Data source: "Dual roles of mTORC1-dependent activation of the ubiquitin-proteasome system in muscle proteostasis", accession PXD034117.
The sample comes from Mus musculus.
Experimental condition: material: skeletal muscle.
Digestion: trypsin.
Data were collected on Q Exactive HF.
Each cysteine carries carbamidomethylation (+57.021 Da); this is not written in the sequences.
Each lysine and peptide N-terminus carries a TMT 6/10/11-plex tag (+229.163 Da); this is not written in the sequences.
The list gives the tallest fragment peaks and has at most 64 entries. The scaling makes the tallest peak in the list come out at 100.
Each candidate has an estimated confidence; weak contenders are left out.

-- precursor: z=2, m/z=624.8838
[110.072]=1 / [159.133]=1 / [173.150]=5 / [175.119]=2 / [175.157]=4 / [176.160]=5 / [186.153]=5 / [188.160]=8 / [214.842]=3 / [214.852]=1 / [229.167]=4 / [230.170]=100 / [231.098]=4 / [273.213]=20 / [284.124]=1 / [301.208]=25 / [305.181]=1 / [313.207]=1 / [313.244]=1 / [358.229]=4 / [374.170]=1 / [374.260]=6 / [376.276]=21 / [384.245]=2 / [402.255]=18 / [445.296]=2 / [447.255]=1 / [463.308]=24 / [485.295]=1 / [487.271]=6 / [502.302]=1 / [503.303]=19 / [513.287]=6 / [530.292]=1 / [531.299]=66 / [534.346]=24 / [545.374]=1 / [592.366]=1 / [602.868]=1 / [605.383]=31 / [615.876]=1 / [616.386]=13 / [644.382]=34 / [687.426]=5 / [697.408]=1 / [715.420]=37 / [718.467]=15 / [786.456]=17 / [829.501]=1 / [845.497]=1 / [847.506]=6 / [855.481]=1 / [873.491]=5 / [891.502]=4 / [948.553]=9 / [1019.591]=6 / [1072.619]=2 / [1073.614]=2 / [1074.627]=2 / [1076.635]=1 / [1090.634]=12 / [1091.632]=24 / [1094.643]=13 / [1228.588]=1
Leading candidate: ATEIAASK
Match confidence: almost certain
Mods: only the fixed ones
Precursor mass error: +3.2 ppm
From protein: Nascent polypeptide-associated complex subunit alpha, muscle-specific form (Naca, P70670)
Protein positions: 919-926
Species: Mus musculus
Stretches of unproven order: none
Peaks accounted for: 230.170 = whole tag, 231.098 = internal TE, 273.213 = a1, 301.208 = b1, 374.260 = a2, 376.276 = y1, 384.245 = b2-H2O, 402.255 = b2, 445.296 = y2-H2O, 463.308 = y2, 503.303 = a3, 513.287 = b3-H2O, 531.299 = b3, 534.346 = y3, 605.383 = y4, 615.876 = parent-H2O(2+), 616.386 = a4, 644.382 = b4, 687.426 = a5, 697.408 = b5-H2O, 715.420 = b5, 718.467 = y5, 786.456 = b6, 829.501 = y6-H2O, 845.497 = a7, 847.506 = y6, 855.481 = b7-H2O, 873.491 = b7, 948.553 = y7